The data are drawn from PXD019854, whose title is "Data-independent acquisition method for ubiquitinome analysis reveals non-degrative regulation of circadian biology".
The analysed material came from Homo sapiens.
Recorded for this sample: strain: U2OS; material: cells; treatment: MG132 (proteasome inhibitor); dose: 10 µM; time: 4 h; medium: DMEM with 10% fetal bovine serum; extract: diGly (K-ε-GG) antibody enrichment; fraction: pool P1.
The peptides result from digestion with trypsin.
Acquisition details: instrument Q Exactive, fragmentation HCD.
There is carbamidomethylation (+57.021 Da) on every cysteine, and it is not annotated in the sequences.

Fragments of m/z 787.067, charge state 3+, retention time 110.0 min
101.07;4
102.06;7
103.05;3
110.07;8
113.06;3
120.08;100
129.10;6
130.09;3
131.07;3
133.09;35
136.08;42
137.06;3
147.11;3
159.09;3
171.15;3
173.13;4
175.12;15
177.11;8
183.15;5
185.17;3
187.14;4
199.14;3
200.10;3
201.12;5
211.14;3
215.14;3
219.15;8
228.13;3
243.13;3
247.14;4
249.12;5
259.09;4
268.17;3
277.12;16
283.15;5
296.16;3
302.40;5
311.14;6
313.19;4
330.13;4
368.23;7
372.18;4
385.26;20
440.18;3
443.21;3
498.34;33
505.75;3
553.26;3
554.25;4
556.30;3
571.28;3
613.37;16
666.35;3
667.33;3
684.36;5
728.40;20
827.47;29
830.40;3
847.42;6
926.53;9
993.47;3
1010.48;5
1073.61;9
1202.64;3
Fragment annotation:
- y1 +R, 175.12
- y3 +PI, 385.26
- y4 +L, 498.34
- y5 +D, 613.37
- y6 +D, 728.40
- y7 +V, 827.47
- y8 +V, 926.53
- y9 +F, 1073.61
- y10 +E, 1202.64
- b2 +QA, 200.10
- b3 +I, 313.19
- b5 +EE, 571.28
- b6 +L, 684.36
- b7 +Y, 847.42
- b8 +Y, 1010.48
- y3-NH3, 368.23
- b3-NH3, 296.16
- b5-H2O, 553.26
- b5-NH3, 554.25
- b6-H2O, 666.35
- b6-NH3, 667.33
- b7-NH3, 830.40
- a1, 101.07
- VV-CO internal, 171.15
- LP-CO internal, 183.15
- VV internal, 199.14
- LP internal, 211.14
- IE-CO internal, 215.14
- FV-CO internal, 219.15
- IE internal, 243.13
- FV internal, 247.14
- FE-CO internal, 249.12
- EE internal, 259.09
- FE internal, 277.12
- YF-CO internal, 283.15
- YF internal, 311.14
- VDD internal, 330.13
- IEE internal, 372.18
- YFE internal, 440.18
- AIEE internal, 443.21
- imm. E, 102.06
- imm. F, 120.08
- imm. Y, 136.08
Proposed peptide: QAIEELYYFEFVVDDLPIR (confidence 99%)
Modified residues: none | Chemical formula: C112H163N23O33 | Backbone bonds with an ion: 15 of 18 | Organism: Homo sapiens | Neutral mass: 2358.179 Da